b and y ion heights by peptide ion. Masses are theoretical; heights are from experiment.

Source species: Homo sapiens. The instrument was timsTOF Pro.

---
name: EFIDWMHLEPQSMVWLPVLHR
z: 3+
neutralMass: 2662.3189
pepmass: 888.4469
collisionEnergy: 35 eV
mass_to_charge: [277.118, 311.195, 367.737, 425.262, 460.777, 510.311, 575.831, 619.347, 621.383, 649.797, 691.309, 731.903, 734.467, 757.343, 822.349, 822.863, 852.966, 872.397, 920.547, 921.496, 965.437, 987.016, 1019.615, 1021.979, 1150.655, 1194.111, 1201.535]
rel: [29, 37, 44, 43, 50, 37, 33, 8, 100, 18, 29, 50, 17, 42, 26, 29, 16, 42, 39, 31, 8, 18, 8, 34, 18, 37, 20]
assignment: ["b2", "y5++", "y6++", "y3", "y7++", "y8++", "y9++", "y10++", "y5", "b10++", "b5", "y12++", "y6", "b12++", "b6", "b13++", "y14++", "b14++", "y7", "y15++", "b15++", "y16++", "y8", "b16++", "y9", "y19++", "b9"]

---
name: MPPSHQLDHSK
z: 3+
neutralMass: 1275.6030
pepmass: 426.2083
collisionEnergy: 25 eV
mass_to_charge: [371.204, 432.720, 476.236, 486.231, 524.762, 573.289, 599.315, 678.303, 727.373, 864.432, 951.464, 1048.517]
rel: [56, 45, 24, 17, 25, 100, 32, 42, 26, 25, 12, 7]
assignment: ["y3", "y7++", "y8++", "y4", "y9++", "y10++", "y5", "b6", "y6", "y7", "y8", "y9"]

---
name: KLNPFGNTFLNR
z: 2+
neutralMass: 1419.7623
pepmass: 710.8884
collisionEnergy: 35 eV
mass_to_charge: [242.186, 289.162, 356.229, 402.246, 453.282, 549.314, 600.350, 650.362, 657.372, 764.405, 821.426, 968.495, 1019.531, 1065.548, 1132.615, 1179.591]
rel: [17, 32, 100, 16, 36, 47, 51, 49, 34, 28, 46, 15, 7, 85, 24, 23]
assignment: ["b2", "y2", "b3", "y3", "b4", "y4", "b5", "y5", "b6", "y6", "y7", "y8", "b9", "y9", "b10", "y10"]

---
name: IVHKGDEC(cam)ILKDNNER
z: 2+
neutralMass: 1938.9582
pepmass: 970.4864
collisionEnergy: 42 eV
mass_to_charge: [213.160, 350.219, 478.314, 532.247, 535.335, 647.274, 650.362, 775.369, 779.405, 888.453, 939.435, 1052.519, 1161.568, 1405.638, 1462.659]
rel: [70, 41, 41, 100, 37, 49, 43, 42, 45, 58, 10, 26, 43, 43, 64]
assignment: ["b2", "b3", "b4", "y4", "b5", "y5", "b6", "y6", "b7", "y7", "b8", "b9", "y9", "y11", "y12"]

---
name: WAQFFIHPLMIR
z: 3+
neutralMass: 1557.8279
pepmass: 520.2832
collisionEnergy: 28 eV
mass_to_charge: [288.203, 315.194, 383.723, 386.182, 419.243, 440.265, 513.799, 532.328, 533.251, 587.334, 629.380, 651.363, 686.882, 766.439, 879.523, 1026.592, 1173.660]
rel: [18, 29, 25, 19, 17, 7, 41, 18, 24, 21, 100, 25, 29, 36, 25, 10, 23]
assignment: ["y2", "y5++", "y6++", "b3", "y3", "y7++", "y8++", "y4", "b4", "y9++", "y5", "y10++", "y11++", "y6", "y7", "y8", "y9"]

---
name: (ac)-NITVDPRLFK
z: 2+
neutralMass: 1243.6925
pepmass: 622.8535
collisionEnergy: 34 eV
mass_to_charge: [294.181, 371.193, 407.265, 585.288, 682.341, 775.446, 838.442, 874.515, 951.526, 1098.594]
rel: [100, 24, 24, 20, 8, 32, 12, 8, 14, 23]
assignment: ["y2", "b3", "y3", "b5", "b6", "y6", "b7", "y7", "b8", "b9"]

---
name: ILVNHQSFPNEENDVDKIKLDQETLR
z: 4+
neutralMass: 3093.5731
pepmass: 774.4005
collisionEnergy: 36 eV
mass_to_charge: [470.256, 518.782, 577.346, 622.372, 640.325, 646.352, 679.886, 704.846, 705.404, 729.420, 761.379, 761.868, 786.933, 792.436, 819.381, 843.955, 874.463, 908.476, 939.505, 972.997, 1002.558, 1030.019, 1047.019, 1078.545, 1195.595]
rel: [29, 73, 73, 52, 93, 53, 100, 100, 57, 65, 57, 61, 24, 75, 26, 85, 38, 52, 52, 89, 49, 27, 54, 48, 33]
assignment: ["b8++", "b9++", "b5", "y10++", "b11++", "y5", "y11++", "b12++", "b6", "y12++", "y6", "b13++", "y13++", "b7", "b14++", "y14++", "y7", "y15++", "b8", "y16++", "y8", "y17++", "b18++", "y18++", "y20++"]

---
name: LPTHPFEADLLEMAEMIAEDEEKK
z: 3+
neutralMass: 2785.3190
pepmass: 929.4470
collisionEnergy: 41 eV
mass_to_charge: [275.208, 404.250, 411.711, 449.251, 504.743, 533.293, 546.766, 561.285, 617.827, 646.806, 648.320, 682.348, 712.326, 747.869, 776.847, 777.362, 783.387, 833.389, 847.908, 848.400, 893.452, 913.429, 947.445, 961.484, 1005.489, 1008.479, 1070.010, 1092.524, 1121.563, 1169.545, 1221.567, 1256.567, 1292.604, 1337.125, 1363.689, 1423.644, 1494.730, 1552.687]
rel: [26, 29, 16, 25, 100, 17, 40, 48, 16, 51, 15, 43, 71, 16, 33, 78, 14, 14, 29, 21, 35, 18, 45, 34, 26, 40, 16, 22, 36, 38, 7, 40, 15, 40, 15, 8, 7, 27]
assignment: ["y2", "y3", "b7++", "b4", "b9++", "y4", "y9++", "b10++", "b11++", "y11++", "y5", "b12++", "y12++", "b13++", "y13++", "y6", "b14++", "y14++", "b15++", "y7", "b8", "b16++", "y16++", "y8", "b18++", "b9", "b19++", "y9", "b10", "y20++", "y10", "b22++", "y11", "y23++", "b12", "y12", "b13", "y13"]

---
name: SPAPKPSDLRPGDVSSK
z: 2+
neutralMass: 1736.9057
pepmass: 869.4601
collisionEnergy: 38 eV
mass_to_charge: [256.129, 353.182, 420.245, 481.277, 689.346, 780.389, 893.473, 958.532, 1160.591, 1257.643]
rel: [98, 39, 46, 18, 20, 77, 45, 52, 100, 18]
assignment: ["b3", "b4", "y4", "b5", "y7", "b8", "b9", "y9", "y11", "y12"]

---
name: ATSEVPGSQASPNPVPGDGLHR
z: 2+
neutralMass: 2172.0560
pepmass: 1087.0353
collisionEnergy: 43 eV
mass_to_charge: [312.178, 389.167, 482.283, 488.235, 585.288, 597.310, 729.341, 751.385, 857.400, 947.506, 1015.469, 1158.601, 1226.565, 1316.671]
rel: [55, 33, 28, 33, 83, 16, 57, 100, 54, 88, 33, 14, 13, 30]
assignment: ["y2", "b4", "y4", "b5", "b6", "y5", "b8", "y7", "b9", "y9", "b11", "y11", "b13", "y13"]

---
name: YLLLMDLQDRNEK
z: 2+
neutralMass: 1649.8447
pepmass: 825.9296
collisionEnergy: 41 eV
mass_to_charge: [276.155, 277.155, 390.198, 390.239, 503.323, 546.299, 634.363, 661.326, 749.390, 789.385, 862.474, 902.469, 990.533, 1017.496, 1148.536, 1261.620, 1261.661, 1374.705, 1375.704, 1487.789]
rel: [21, 61, 11, 100, 15, 24, 9, 27, 31, 17, 4, 19, 9, 21, 30, 4, 13, 11, 15, 9]
assignment: ["y2", "b2", "y3", "b3", "b4", "y4", "b5", "y5", "b6", "y6", "b7", "y7", "b8", "y8", "y9", "y10", "b10", "y11", "b11", "y12"]

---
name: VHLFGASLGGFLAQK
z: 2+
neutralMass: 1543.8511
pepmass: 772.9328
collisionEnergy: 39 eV
mass_to_charge: [237.135, 346.208, 350.219, 459.293, 554.309, 606.361, 625.346, 663.382, 712.378, 720.404, 833.488, 882.483, 920.520, 1195.647, 1308.731]
rel: [88, 74, 79, 57, 35, 49, 53, 57, 16, 16, 54, 35, 100, 72, 34]
assignment: ["b2", "y3", "b3", "y4", "b5", "y5", "b6", "y6", "b7", "y7", "y8", "b9", "y9", "y12", "y13"]

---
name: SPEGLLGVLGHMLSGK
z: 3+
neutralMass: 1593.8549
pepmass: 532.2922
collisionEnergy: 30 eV
mass_to_charge: [204.134, 291.166, 314.135, 336.679, 365.189, 371.156, 404.250, 421.731, 471.266, 484.240, 499.776, 530.793, 535.291, 556.318, 596.313, 597.324, 612.860, 641.371, 652.855, 654.346, 672.350, 705.892, 729.371, 753.414, 842.455, 923.520, 941.524, 998.545, 1111.629]
rel: [62, 60, 69, 88, 11, 67, 59, 80, 50, 61, 88, 51, 67, 58, 78, 39, 77, 38, 35, 12, 52, 68, 94, 45, 100, 27, 48, 35, 36]
assignment: ["y2", "y3", "b3", "y6++", "y7++", "b4", "y4", "y8++", "y9++", "b5", "y10++", "b11++", "y5", "y11++", "b12++", "b6", "y12++", "y13++", "b13++", "b7", "y6", "y14++", "y7", "b8", "y8", "b10", "y9", "y10", "y11"]